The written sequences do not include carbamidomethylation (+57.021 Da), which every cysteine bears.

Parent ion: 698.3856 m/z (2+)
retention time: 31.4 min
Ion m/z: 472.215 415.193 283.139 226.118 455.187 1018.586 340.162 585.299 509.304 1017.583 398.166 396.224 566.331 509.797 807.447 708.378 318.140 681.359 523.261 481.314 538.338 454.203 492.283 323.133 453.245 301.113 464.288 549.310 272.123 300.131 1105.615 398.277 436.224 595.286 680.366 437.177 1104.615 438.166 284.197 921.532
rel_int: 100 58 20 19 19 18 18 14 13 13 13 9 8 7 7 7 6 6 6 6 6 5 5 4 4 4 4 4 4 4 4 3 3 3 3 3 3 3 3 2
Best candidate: none found

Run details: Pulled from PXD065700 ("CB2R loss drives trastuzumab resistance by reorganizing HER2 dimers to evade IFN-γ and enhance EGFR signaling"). The sample analysed here came from Homo sapiens. HEK293T cells stably expressing HER2, HA-tagged CB2R, or both, and wild-type cells, were used in co-immunoprecipitation proteomics to find proteins that interact with each receptor alone or with the HER2-CB2R heterodimer. The work belongs to a study of how CB2R loss drives trastuzumab resistance in HER2+ breast cancer. Cell lysis in GST buffer, co-immunoprecipitation (G-Sepharose or anti-HA beads), SDS-PAGE, in-gel trypsin digestion; nano Easy-nLC 1000 C18, 102-min gradient, Q Exactive DDA top 15; Mascot/Proteome Discoverer search. Experimental condition: strain: HEK293T; material: cells; genotype: wild type. Protease for the digest: trypsin. Instrument: Q Exactive; fragmentation: HCD.